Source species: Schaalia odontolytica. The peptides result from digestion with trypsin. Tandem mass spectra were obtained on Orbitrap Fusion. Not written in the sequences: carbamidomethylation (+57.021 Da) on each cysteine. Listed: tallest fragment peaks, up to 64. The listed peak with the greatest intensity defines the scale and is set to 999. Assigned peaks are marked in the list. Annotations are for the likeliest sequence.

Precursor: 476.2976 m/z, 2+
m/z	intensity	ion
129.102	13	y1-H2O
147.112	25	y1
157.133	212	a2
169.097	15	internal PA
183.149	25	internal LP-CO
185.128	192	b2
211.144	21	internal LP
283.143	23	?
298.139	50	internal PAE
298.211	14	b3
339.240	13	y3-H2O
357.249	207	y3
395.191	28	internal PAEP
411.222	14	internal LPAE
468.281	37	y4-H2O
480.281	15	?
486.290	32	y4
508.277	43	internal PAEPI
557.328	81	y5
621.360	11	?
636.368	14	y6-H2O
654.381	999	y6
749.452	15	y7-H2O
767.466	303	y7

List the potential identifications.
AILPAEPIK
How sure: very strong

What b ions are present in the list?
b2 and b3.